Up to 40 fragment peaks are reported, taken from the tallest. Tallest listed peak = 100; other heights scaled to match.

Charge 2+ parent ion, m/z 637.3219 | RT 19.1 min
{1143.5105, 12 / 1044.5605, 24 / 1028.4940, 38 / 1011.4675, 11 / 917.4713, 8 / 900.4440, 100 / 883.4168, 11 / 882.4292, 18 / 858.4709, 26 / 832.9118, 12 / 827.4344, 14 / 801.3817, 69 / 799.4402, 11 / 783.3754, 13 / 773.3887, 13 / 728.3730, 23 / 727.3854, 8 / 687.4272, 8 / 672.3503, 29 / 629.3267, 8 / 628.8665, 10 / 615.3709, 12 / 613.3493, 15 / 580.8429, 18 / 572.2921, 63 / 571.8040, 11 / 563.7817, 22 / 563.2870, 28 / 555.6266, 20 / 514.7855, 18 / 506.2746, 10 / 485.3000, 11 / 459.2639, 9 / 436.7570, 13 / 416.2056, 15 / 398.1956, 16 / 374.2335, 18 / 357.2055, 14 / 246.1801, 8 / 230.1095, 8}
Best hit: NDSVKQEVQNL
Confidence in the match: 0.99
PTMs: none
Elemental formula: C52H88N16O21
Mass error: -1.4 ppm
Share of listed intensity explained: 46%
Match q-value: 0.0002
Protein match: Dihydropyrimidinase-related protein 3 (DPYSL3, Q14195)
Protein's organism: Homo sapiens
Precursor neutral mass: 1272.629 Da
Order taken from the database: N1-D2, S3-V4, K5-Q6, N10-L11
What each peak is:
b8 900.4440
b7 801.3817
b9 1028.4940
b6 672.3503
y7 858.4709
y9 1044.5605
b8-18 882.4292
b7-18 783.3754
a7 773.3887
b8-17 883.4168
y10-17^2 571.8040
b9-17 1011.4675

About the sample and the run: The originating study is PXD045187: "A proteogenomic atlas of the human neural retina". Sample organism: Homo sapiens. Recorded for this sample: material: neural retina; clinical group: healthy (no visual impairment). The enzyme used for digestion was chymotrypsin. Which instrument? timsTOF Pro 2.